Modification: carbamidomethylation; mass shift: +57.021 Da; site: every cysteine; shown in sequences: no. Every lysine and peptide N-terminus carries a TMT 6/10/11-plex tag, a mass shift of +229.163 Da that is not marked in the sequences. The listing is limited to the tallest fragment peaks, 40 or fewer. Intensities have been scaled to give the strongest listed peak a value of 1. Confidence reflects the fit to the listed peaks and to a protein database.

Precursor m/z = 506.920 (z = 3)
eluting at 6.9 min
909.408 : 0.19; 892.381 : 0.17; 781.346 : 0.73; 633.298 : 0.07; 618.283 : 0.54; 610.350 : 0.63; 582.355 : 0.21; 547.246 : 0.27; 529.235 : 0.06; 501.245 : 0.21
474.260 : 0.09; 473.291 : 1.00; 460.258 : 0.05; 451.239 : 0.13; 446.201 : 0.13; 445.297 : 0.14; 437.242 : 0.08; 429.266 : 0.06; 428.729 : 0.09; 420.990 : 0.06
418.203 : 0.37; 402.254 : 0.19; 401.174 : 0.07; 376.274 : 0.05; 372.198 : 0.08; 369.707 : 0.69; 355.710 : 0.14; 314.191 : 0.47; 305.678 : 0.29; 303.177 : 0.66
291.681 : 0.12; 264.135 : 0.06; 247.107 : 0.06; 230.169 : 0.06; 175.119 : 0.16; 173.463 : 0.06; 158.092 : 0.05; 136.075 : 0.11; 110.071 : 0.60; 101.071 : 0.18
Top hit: ATAHQYAEN(deam)GAR
Match confidence: 99%
Elemental formula: C61[13C]4H100N19[15N]O22; Share of listed intensity explained: 84%; Bonds covered: 9 of 11; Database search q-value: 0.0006; Protein: Uncharacterized protein (CTHT_0001660, G0RZ45); Location: 53-64; Species: Chaetomium thermophilum; Precursor neutral mass: 1517.738 Da
Fragment assignments: 101.071 (immonium Q); 110.071 (immonium H); 136.075 (immonium Y); 158.092 (y1-NH3); 175.119 (y1); 230.169 (intact tag); 303.177 (y3); 305.678 (b4 2+); 369.707 (b5 2+); 401.174 (y4-NH3); 402.254 (b2); 418.203 (y4); 445.297 (a3); 446.201 (y8-H2O 2+); 451.239 (b6 2+); 473.291 (b3); 501.245 (prec-NH3 3+); 529.235 (y5-H2O); 547.246 (y5); 582.355 (a4); 610.350 (b4); 618.283 (y6); 781.346 (y7); 892.381 (y8-NH3); 909.408 (y8)

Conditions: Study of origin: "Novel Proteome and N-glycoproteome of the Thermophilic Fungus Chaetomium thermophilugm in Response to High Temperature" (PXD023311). Sample: Thermochaetoides thermophila. Experimental condition: strain: CGMCC 3.17990; material: mycelium; medium: CCM medium; time: 3 days growth; temperature: 30, 50 and 55 °C mixed in one TMT set; fraction: 2. Proteolysis was carried out with trypsin. The fragmentation method was HCD, and the measurements were made on Q Exactive Plus.